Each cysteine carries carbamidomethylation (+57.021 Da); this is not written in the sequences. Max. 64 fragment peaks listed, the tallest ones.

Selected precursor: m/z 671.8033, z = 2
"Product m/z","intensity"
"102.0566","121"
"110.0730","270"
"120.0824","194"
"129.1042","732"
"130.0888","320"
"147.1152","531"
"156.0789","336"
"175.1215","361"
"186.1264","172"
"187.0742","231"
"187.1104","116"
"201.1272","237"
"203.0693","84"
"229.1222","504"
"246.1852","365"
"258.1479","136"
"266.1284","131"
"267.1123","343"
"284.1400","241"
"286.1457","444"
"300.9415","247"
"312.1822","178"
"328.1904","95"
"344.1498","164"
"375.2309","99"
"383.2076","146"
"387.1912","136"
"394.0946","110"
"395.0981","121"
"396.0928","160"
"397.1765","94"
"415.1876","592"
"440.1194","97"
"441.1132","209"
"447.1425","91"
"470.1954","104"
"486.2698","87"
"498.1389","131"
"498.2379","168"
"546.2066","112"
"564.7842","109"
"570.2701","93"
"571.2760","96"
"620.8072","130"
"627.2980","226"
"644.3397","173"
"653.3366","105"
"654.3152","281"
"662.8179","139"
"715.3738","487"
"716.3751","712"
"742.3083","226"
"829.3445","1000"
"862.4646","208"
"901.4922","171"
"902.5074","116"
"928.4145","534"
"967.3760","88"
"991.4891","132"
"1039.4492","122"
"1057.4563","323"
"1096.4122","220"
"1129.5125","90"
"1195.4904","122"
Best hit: ADVEVSDEDVQH
Assignment confidence: 99%
Modified residues: none
Chemical formula: C54H83N15O25
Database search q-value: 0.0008
Species: Brochothrix thermosphacta
Measured neutral mass: 1341.592 Da
Termini: one end was not made by the enzyme
Fragment annotation:
156.0789	y(1)
284.1400	y(2)
383.2076	y(3)
498.2379	y(4)
742.3083	y(6)
829.3445	y(7)
928.4145	y(8)
1057.4563	y(9)
187.0742	b(2)
286.1457	b(3)
415.1876	b(4)
266.1284	y(2)-H2O
267.1123	y(2)-NH3
1039.4492	y(9)-H2O
397.1765	b(4)-H2O
258.1479	a(3)
387.1912	a(4)
328.1904	internal-VEV
344.1498	internal-DVE
447.1425	internal-SDED
102.0566	immonium E
110.0730	immonium H

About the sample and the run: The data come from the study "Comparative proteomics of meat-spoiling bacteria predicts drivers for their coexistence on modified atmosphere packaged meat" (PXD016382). Proteins were digested with trypsin. MS/MS on Q Exactive HF-X, fragmentation by HCD.